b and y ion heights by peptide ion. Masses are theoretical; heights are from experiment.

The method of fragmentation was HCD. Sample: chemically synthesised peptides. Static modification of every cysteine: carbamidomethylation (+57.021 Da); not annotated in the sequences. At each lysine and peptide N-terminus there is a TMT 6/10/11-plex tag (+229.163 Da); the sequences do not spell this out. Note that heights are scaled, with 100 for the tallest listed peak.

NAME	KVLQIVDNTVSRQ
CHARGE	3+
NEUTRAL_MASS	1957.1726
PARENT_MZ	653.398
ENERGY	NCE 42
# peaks
(147.076, 59%) [y(1)+] (294.218, 49%) [b(1)++] (303.178, 3%) [y(2)+] (343.752, 50%) [b(2)++] (390.210, 7%) [y(3)+] (400.294, 55%) [b(3)++]
(464.323, 100%) [b(4)++] (489.278, 4%) [y(4)+] (520.865, 31%) [b(5)++] (570.399, 12%) [b(6)++] (587.428, 17%) [b(1)+] (590.326, 6%) [y(5)+]
(627.913, 25%) [b(7)++] (684.934, 12%) [b(8)++] (686.383, 2%) [y(12)++] (686.497, 7%) [b(2)+] (704.369, 35%) [y(6)+] (735.458, 3%) [b(9)++]
(799.581, 7%) [b(3)+] (819.396, 16%) [y(7)+] (828.508, 3%) [b(11)++] (918.464, 11%) [y(8)+] (927.639, 8%) [b(4)+] (1031.548, 8%) [y(9)+]
(1159.607, 4%) [y(10)+] (1272.691, 3%) [y(11)+] (1371.759, 4%) [y(12)+]

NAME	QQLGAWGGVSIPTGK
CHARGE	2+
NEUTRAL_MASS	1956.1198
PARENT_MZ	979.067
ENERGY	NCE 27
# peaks
(358.229, 14%) [b(1)+] (376.276, 23%) [y(1)+] (433.297, 11%) [y(2)+] (486.287, 17%) [b(2)+] (599.371, 20%) [b(3)+] (631.398, 100%) [y(4)+]
(656.393, 9%) [b(4)+] (679.885, 5%) [y(12)++] (727.430, 23%) [b(5)+] (744.482, 7%) [y(5)+] (800.456, 11%) [y(14)++] (831.514, 16%) [y(6)+]
(913.509, 22%) [b(6)+] (930.582, 4%) [y(7)+] (970.531, 57%) [b(7)+] (987.604, 7%) [y(8)+] (1027.552, 3%) [b(8)+] (1044.625, 20%) [y(9)+]
(1126.621, 11%) [b(9)+] (1213.653, 10%) [b(10)+] (1230.704, 11%) [y(10)+] (1326.737, 21%) [b(11)+] (1358.763, 10%) [y(12)+]

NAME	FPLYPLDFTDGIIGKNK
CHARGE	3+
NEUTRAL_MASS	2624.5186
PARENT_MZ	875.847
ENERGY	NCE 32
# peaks
(376.276, 50%) [y(1)+] (377.239, 69%) [b(1)+] (424.292, 5%) [y(3)++] (452.803, 17%) [y(4)++] (474.291, 2%) [b(2)+] (490.319, 7%) [y(2)+]
(509.345, 14%) [y(5)++] (565.887, 5%) [y(6)++] (587.375, 17%) [b(3)+] (594.397, 81%) [y(7)++] (651.911, 5%) [y(8)++] (702.435, 7%) [y(9)++]
(750.439, 50%) [b(4)+] (775.969, 57%) [y(10)++] (833.482, 10%) [y(11)++] (847.492, 10%) [b(5)+] (904.598, 24%) [y(4)+] (938.551, 62%) [y(13)++]
(1017.682, 14%) [y(5)+] (1020.083, 21%) [y(14)++] (1068.611, 17%) [b(15)++] (1075.603, 21%) [b(7)+] (1076.625, 52%) [y(15)++] (1125.151, 100%) [y(16)++]
(1125.632, 90%) [b(16)++] (1187.788, 7%) [y(7)+] (1438.746, 19%) [b(10)+]

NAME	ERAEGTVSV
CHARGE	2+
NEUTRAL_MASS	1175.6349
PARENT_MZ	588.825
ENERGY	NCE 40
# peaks
(118.086, 36%) [y(1)+] (205.118, 96%) [y(2)+] (358.200, 40%) [b(4)++] (359.213, 21%) [b(1)+] (386.711, 19%) [b(5)++] (437.235, 100%) [b(6)++]
(486.769, 46%) [b(7)++] (515.314, 11%) [b(2)+] (530.285, 45%) [b(8)++] (586.351, 4%) [b(3)+] (715.394, 12%) [b(4)+] (772.415, 16%) [b(5)+]
(818.437, 9%) [y(8)+] (873.463, 47%) [b(6)+] (972.531, 16%) [b(7)+] (1059.563, 5%) [b(8)+]

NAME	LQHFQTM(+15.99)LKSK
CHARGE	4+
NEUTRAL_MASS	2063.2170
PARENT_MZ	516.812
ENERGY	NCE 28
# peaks
(304.690, 71%) [b(3)++] (378.224, 29%) [b(4)++] (410.786, 29%) [y(3)++] (442.253, 57%) [b(5)++] (463.308, 14%) [y(2)+] (467.328, 29%) [y(4)++]
(471.313, 43%) [b(2)+] (486.291, 29%) [y(8)+++] (540.846, 29%) [y(5)++] (591.370, 100%) [y(6)++] (608.372, 86%) [b(3)+] (655.399, 86%) [y(7)++]
(728.934, 14%) [y(8)++]

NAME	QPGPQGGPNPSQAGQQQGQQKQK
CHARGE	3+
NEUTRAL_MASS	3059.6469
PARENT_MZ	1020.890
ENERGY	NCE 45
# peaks
(358.229, 100%) [b(1)+] (376.276, 25%) [y(1)+] (455.282, 5%) [b(2)+] (504.334, 17%) [y(2)+] (512.303, 29%) [b(3)+] (559.358, 2%) [y(5)++]
(587.869, 2%) [y(6)++] (651.898, 2%) [y(7)++] (715.928, 2%) [y(8)++] (737.414, 14%) [b(5)+] (794.436, 11%) [b(6)+] (851.457, 20%) [b(7)+]
(861.592, 12%) [y(3)+] (989.651, 7%) [y(4)+] (1062.553, 14%) [b(9)+] (1117.709, 2%) [y(5)+] (1174.731, 13%) [y(6)+] (1302.789, 5%) [y(7)+]
(1430.848, 2%) [y(8)+]

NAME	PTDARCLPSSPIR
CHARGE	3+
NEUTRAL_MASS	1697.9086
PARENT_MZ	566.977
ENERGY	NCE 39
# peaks
(175.119, 100%) [y(1)+] (328.690, 3%) [y(6)++] (385.256, 11%) [y(3)+] (385.722, 9%) [b(5)++] (428.271, 8%) [b(2)+] (465.737, 9%) [b(6)++]
(472.288, 7%) [y(4)+] (522.279, 8%) [b(7)++] (543.298, 71%) [b(3)+] (559.320, 15%) [y(5)+] (578.816, 42%) [y(10)++] (614.321, 15%) [b(9)++]
(656.373, 75%) [y(6)+] (657.837, 6%) [b(10)++] (762.906, 4%) [b(12)++] (769.457, 19%) [y(7)+] (929.487, 16%) [y(8)+]